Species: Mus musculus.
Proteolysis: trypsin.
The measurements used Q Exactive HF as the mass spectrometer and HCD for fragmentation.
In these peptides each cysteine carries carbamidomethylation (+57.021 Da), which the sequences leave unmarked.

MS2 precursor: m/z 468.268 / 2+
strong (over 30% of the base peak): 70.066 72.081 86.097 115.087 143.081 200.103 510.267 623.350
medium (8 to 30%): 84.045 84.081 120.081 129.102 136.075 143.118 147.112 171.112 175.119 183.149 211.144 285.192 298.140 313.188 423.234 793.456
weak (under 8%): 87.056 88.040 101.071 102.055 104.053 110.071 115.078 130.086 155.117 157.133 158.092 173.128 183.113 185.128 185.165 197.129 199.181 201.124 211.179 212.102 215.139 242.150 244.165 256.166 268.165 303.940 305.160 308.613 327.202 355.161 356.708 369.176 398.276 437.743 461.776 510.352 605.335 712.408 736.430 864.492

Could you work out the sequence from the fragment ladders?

At charge 2+, a precursor m/z of 468.268 gives a neutral mass of 934.521 Da.

In the y series, reading runs from the C-terminus and begins at water plus a proton (19.018):
y1 175.119: +156.101 = R
y3 423.234: +248.115 = perhaps F + T (order unknown)
y4 510.267: +87.033 = S
y5 623.350: +113.083 = L/I
y6 736.430: +113.080 = L/I
y7 793.456: +57.026 = G
y8 864.492: +71.036 = A
Step from the final y ion to the whole peptide (MH+): 71.04 = A

From a start of one proton (1.007), the b ions read from the N-terminal end:
b2 143.081: +142.074 = perhaps A + A
b3 200.103: +57.022 = G
b4 313.188: +113.085 = L/I

Combined: AAGLLS{248.115}R. These steps give only the mass of each gap. Leu and Ile weigh the same, so both are written L.

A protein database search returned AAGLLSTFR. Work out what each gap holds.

TF accounts for the 248.115 gap (calc. 248.116).
The peptide's calculated mass is 934.524 Da.

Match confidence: 99%
Assignments:
* 86.097 = imm. L/I
* 623.350 = y5
* 510.267 = y4
* 115.087 = a2
* 200.103 = b3
* 143.081 = b2
* 143.118 = internal-GL-CO
* 120.081 = imm. F
* 285.192 = a4
* 793.456 = y7
* 171.112 = internal-GL
* 175.119 = y1
* 423.234 = y3
* 313.188 = b4
* 242.150 = internal-AGL
* 183.113 = internal-LS-H2O
* 736.430 = y6
* 173.128 = internal-LS-CO
* 305.160 = y2-NH3
* 158.092 = y1-NH3
* 605.335 = y5-H2O
* 201.124 = internal-LS
* 864.492 = y8